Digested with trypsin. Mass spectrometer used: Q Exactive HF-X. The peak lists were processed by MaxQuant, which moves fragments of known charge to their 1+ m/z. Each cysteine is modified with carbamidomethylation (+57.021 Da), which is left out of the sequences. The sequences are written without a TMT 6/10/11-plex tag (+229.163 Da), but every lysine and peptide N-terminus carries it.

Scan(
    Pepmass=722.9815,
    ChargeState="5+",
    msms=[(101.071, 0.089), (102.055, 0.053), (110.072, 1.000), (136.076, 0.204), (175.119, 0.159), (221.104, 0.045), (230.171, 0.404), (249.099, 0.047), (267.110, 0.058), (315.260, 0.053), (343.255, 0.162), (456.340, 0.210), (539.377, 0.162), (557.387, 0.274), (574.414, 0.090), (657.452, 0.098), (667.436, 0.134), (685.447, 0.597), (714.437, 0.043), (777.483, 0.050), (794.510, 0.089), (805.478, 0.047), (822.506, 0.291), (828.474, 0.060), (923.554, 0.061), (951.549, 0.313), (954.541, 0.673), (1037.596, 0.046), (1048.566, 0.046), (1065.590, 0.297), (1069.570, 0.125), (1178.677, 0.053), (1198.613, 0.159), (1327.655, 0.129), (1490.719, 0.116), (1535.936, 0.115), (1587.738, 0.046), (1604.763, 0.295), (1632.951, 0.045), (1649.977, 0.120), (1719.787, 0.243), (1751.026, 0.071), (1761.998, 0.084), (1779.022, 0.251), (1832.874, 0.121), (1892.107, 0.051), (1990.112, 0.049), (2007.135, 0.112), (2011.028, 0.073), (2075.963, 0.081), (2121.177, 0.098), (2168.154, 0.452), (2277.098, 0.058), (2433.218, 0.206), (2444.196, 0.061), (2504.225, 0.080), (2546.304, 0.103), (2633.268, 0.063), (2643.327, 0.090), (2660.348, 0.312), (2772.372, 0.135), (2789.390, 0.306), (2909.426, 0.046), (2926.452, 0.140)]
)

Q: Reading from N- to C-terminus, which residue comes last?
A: That is arginine (R).

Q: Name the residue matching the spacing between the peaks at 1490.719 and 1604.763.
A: With a residue mass of 114.043, asparagine (N) matches the gap of 114.044.

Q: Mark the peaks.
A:
m/z 175.119: y1+
m/z 954.541: y5+
m/z 1069.570: y6+
m/z 1198.613: y7+
m/z 1327.655: y8+
m/z 1490.719: y9+
m/z 1604.763: y10+
m/z 1719.787: y11+
m/z 1832.874: y12+
m/z 2075.963: y14+
m/z 2433.218: y15+
m/z 2546.304: y16+
m/z 2660.348: y17+
m/z 2789.390: y18+
m/z 2926.452: y19+
m/z 343.255: b1+
m/z 456.340: b2+
m/z 557.387: b3+
m/z 685.447: b4+
m/z 822.506: b5+
m/z 951.549: b6+
m/z 1065.590: b7+
m/z 1178.677: b8+
m/z 1535.936: b9+
m/z 1649.977: b10+
m/z 1779.022: b11+
m/z 1892.107: b12+
m/z 2007.135: b13+
m/z 2121.177: b14+
m/z 1587.738: y10-NH3+
m/z 2643.327: y17-NH3+
m/z 2772.372: y18-NH3+
m/z 2909.426: y19-NH3+
m/z 539.377: b3-H2O+
m/z 667.436: b4-H2O+
m/z 805.478: b5-NH3+
m/z 1048.566: b7-NH3+
m/z 1632.951: b10-NH3+
m/z 1761.998: b11-NH3+
m/z 1990.112: b13-NH3+
m/z 315.260: a1+
m/z 657.452: a4+
m/z 794.510: a5+
m/z 923.554: a6+
m/z 1037.596: a7+
m/z 1751.026: a11+
m/z 249.099: internal HE-H2O
m/z 267.110: internal HE
m/z 714.437: internal ENIK
m/z 101.071: immonium Q
m/z 102.055: immonium E
m/z 110.072: immonium H
m/z 136.076: immonium Y
m/z 230.171: intact tag

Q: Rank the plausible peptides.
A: LLTQHENIKNEIDNYEEDYQKMR
Confidence: 99%

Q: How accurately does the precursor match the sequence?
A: The theoretical value, m/z 722.9814, yields a relative error of +0.1 ppm.

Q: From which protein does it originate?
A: Spectrin beta chain, non-erythrocytic 1 (SPTBN1, Q01082), residues 1100 to 1122.